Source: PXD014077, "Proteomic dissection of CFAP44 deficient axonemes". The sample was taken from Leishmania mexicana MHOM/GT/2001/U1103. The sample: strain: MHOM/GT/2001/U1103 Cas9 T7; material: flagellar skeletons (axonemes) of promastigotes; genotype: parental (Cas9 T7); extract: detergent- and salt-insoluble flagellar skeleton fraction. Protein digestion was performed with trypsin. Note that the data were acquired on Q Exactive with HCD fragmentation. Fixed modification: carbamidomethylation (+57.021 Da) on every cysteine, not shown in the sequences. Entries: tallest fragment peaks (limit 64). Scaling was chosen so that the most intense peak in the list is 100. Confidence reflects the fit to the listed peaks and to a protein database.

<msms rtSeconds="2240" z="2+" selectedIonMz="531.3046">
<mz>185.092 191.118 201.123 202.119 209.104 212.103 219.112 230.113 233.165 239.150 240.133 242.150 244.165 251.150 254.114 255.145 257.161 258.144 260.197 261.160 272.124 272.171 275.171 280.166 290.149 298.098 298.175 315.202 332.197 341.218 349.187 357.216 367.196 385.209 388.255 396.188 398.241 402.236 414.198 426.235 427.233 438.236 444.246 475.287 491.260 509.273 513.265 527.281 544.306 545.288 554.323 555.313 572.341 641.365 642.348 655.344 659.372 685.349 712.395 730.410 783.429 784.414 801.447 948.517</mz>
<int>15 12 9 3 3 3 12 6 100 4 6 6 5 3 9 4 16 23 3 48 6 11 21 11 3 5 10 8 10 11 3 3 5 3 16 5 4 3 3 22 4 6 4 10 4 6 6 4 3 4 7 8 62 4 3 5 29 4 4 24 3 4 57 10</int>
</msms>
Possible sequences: {"LFAASPSLQK": "99%"}
Modifications: none
Calculated monoisotopic mass: 1060.5917 Da
Explained intensity: 80%
Cleavages seen: 8 of 9
Protein: Uncharacterized protein (LMXM_15_0260, E9AQ27)
Residues: 352-361
Precursor neutral mass: 1060.595 Da
Assignments:
275.171	y2
388.255	y3
475.287	y4
572.341	y5
659.372	y6
730.410	y7
801.447	y8
948.517	y9
261.160	b2
332.197	b3
257.161	y2-H2O
258.144	y2-NH3
555.313	y5-NH3
641.365	y6-H2O
642.348	y6-NH3
712.395	y7-H2O
783.429	y8-H2O
784.414	y8-NH3
233.165	a2
185.092	SP internal
191.118	FA-CO internal
201.123	SL internal
212.103	AAS-H2O internal
219.112	FA internal
230.113	AAS internal
242.150	LQ internal
254.114	SPS-H2O internal
272.124	SPS internal
280.166	PSL-H2O internal
290.149	FAA internal
298.175	PSL internal
385.209	SPSL internal
426.235	PSLQ internal